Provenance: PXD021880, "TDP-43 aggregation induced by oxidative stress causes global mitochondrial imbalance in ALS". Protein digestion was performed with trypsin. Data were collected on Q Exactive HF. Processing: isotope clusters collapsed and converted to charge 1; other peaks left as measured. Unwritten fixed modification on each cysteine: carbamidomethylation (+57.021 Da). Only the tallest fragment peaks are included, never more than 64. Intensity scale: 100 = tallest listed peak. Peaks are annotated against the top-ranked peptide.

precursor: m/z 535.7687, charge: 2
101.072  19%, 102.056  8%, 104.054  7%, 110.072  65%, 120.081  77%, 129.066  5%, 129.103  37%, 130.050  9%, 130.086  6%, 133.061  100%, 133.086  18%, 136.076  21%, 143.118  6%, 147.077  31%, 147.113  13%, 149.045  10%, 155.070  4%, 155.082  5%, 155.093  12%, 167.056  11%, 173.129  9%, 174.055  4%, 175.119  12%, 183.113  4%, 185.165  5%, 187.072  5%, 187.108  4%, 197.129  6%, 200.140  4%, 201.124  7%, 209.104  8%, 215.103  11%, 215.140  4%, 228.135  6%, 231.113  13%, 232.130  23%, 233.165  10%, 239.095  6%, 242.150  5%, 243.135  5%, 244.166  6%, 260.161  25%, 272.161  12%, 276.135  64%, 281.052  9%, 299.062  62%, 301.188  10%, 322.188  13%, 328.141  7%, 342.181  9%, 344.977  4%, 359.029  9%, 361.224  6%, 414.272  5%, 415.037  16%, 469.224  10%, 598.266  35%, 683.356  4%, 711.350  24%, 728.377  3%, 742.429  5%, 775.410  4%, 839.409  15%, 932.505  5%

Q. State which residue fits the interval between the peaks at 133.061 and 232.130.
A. Measured gap 99.069 versus residue mass 99.068: a match to valine (V).

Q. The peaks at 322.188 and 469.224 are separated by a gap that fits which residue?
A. gap=147.036; residue=methionine (M) with oxidation; residue mass=147.035

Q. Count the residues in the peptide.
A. The peptide is 9 residues long.

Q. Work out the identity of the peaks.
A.
ion	m/z
y1	133.06
y2	232.13
b2	209.10
b3	322.19
b4	469.22
b5	598.27
b6	711.35
b7	839.41
y2-NH3	215.10
b7-CH4SO	775.41
a6	683.36
immonium Q	101.07
immonium E	102.06
immonium M	104.05
immonium H	110.07

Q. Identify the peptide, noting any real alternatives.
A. AHLM(ox)EIQVN
Confidence: 99%

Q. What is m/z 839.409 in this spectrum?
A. The peak at m/z 839.409 belongs to b7, i.e. the first 7 residues (AHLMEIQ), charge 1+.